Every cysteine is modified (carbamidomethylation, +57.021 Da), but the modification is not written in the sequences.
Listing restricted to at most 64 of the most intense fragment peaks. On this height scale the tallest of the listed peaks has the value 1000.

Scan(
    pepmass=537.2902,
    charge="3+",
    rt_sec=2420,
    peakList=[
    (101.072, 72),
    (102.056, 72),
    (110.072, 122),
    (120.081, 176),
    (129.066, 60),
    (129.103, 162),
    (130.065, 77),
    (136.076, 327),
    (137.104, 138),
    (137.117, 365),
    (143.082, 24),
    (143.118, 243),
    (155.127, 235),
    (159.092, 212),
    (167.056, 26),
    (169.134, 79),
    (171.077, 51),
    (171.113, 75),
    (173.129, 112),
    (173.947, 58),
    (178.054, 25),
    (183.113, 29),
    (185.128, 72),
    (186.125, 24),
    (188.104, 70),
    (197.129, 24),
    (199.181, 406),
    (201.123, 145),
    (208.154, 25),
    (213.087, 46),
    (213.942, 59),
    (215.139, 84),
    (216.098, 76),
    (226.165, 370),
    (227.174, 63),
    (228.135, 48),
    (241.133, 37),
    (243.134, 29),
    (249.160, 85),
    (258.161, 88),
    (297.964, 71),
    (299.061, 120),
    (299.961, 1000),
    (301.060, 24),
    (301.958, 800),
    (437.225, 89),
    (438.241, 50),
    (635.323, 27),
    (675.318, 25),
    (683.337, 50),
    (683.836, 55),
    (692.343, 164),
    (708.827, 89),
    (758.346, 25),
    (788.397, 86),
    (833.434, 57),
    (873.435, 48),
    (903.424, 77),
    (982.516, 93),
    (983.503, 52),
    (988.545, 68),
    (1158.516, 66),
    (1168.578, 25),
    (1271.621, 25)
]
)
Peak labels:
m/z 155.127: y1
m/z 226.165: y2
m/z 438.241: y4
m/z 982.516: y8
m/z 1168.578: y9
m/z 692.343: y11 2+
m/z 227.174: b2
m/z 635.323: b10 2+
m/z 137.117: y1-H2O
m/z 208.154: y2-H2O
m/z 683.337: y11-H2O 2+
m/z 683.836: b11-H2O 2+
m/z 199.181: a2
m/z 136.076: Y immonium
m/z 159.092: W immonium
Best hit: LLNTWTNR[+10.0083]YPDAK[+8.0142]
Match confidence: 99%
PTMs: a heavy SILAC label on R8 and a heavy SILAC label on K13
Calculated mass: 1608.8379 Da
Measured neutral mass: 1608.849 Da
Order not shown by the fragments: N3-T4, T6-Y9

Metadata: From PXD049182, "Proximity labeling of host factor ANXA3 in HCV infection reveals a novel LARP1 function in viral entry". Enzyme used for proteolysis: trypsin. Acquisition: HCD on Q Exactive.